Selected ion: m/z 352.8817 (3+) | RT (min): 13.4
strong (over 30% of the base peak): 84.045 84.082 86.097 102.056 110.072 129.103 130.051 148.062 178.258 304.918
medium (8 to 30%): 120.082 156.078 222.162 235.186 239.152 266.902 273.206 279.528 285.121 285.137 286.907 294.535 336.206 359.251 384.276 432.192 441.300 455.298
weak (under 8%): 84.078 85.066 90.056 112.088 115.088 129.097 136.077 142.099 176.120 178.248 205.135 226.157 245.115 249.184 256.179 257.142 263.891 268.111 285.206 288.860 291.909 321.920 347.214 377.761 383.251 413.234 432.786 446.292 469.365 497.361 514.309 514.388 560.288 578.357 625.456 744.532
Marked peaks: y1 (148.062); y2 (285.121); y3 (432.192); y4 (560.288); b2 (256.179); b3 (384.276); b4 (497.361); b4^2+ (249.184); b5 (625.456); b7^2+ (455.298); y1-18 (130.051); b2-17 (239.152); b6-18^2+ (377.761); b7-18^2+ (446.292); a4 (469.365); p-17^3+ (347.214); internal KFH (413.234); E-18 immonium (84.045); K-17 immonium (84.082); L/I immonium (86.097); E immonium (102.056); H immonium (110.072); R-17 immonium (112.088); F immonium (120.082)
Top hit: VRKLKFHE
Certainty: 99%
Formula: C49H81N15O11
Intensity explained: 49%
Protein: U3 small nucleolar ribonucleoprotein protein IMP3 (IMP3, Q9NV31)
Location: 2-9
Protein's organism: Homo sapiens
Precursor neutral mass: 1055.623 Da
Residues whose order the peaks leave open: V1-R2

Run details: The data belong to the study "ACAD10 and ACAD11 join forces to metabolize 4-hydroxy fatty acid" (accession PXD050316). Organism of origin: Homo sapiens. Experimental condition: material: cell lysate affinity pull-down; extract: anti-HA pull-down. The enzyme used for digestion was Glu-C. Peptides were fragmented with HCD and the spectra were recorded on Orbitrap Fusion Lumos.